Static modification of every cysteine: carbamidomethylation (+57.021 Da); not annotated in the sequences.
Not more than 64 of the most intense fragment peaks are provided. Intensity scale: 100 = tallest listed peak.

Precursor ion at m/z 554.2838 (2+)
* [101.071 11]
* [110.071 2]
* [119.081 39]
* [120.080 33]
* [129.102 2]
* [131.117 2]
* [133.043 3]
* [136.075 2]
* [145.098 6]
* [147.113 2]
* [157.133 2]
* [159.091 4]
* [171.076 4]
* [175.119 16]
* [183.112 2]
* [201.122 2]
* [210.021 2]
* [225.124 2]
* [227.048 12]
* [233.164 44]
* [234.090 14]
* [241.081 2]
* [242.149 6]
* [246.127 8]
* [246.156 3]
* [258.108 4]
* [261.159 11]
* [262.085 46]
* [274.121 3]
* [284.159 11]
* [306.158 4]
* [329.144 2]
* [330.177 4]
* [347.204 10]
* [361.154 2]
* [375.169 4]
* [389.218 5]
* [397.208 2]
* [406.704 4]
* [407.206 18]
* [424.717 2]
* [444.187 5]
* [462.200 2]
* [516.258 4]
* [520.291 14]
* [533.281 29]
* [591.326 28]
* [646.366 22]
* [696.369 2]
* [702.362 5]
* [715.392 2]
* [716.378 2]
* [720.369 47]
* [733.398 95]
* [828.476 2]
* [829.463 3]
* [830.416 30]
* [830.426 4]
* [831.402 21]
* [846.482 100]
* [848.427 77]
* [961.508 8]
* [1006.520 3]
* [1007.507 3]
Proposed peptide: TCLSLWTAR
Chance of being right: 0.99
Monoisotopic mass: 1106.5543 Da; Cleavages seen: 8 of 8
Annotated peaks: y1+ 175.12; y2+ 246.16; y3+ 347.20; y4+ 533.28; y5+ 646.37; y6+ 733.40; y7+ 846.48; y8+ 1006.52; b2+ 262.09; b3+ 375.17; b4+ 462.20; y3-NH3+ 330.18; y4-NH3+ 516.26; y6-H2O+ 715.39; y6-NH3+ 716.38; y7-H2O+ 828.48; y7-NH3+ 829.46; b4-H2O+ 444.19; a2+ 234.09; int(LS-H2O) 183.11; int(LS) 201.12; int(CL-CO) 246.13; int(CL) 274.12; int(CLS) 361.15; immonium C(cam) 133.04; immonium W 159.09

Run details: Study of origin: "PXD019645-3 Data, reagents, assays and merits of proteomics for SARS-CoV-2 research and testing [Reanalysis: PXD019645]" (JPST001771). Recorded for this sample: material: cells. The proteins underwent trypsin digestion. Measurements were performed with Orbitrap Fusion Lumos as the instrument.